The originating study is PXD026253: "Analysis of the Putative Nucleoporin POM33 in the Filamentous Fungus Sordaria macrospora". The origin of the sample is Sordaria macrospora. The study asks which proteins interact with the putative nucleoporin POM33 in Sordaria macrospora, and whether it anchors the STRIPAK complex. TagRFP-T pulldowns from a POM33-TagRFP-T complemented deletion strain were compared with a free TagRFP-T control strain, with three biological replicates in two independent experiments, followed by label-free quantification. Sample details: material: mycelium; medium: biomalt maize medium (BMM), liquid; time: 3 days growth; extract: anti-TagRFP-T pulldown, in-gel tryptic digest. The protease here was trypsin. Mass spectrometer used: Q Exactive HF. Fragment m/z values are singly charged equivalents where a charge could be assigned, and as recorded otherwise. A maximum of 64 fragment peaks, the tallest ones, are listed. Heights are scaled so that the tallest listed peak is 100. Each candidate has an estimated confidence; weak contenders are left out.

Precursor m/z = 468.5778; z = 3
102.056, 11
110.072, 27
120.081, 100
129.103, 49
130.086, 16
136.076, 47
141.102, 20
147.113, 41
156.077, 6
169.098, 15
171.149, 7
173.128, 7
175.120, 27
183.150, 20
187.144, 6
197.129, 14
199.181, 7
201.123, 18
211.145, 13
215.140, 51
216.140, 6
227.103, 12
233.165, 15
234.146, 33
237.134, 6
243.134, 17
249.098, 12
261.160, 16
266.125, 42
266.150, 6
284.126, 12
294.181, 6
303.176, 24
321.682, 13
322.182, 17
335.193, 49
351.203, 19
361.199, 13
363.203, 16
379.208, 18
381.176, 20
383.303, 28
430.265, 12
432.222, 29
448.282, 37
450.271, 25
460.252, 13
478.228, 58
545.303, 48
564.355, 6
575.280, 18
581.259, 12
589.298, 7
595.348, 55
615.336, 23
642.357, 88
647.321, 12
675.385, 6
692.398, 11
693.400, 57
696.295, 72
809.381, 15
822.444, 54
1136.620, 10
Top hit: HQLSDDLFLTSK, 0.99
Modifications: none | Molecular formula: C62H98N16O21 | Calculated monoisotopic mass: 1402.7092 Da | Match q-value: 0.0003 | From protein: Protein PBN1 (SMACR_08100, A0A8S8ZMP2) | Location: 343-354 | Species: Sordaria macrospora | Neutral mass: 1402.712 Da
Peak identities: 120.081 imm. F | 696.295 b_6 | 595.348 y_5 | 129.103 y_1-18 | 335.193 y_3 | 266.125 b_2 | 147.113 y_1 | 448.282 y_4 | 234.146 y_2 | 110.072 imm. H | 379.208 b_3 | 130.086 y_1-17 | 809.381 b_7 | 361.199 b_3-18 | 430.265 y_4-18 | 249.098 b_2-17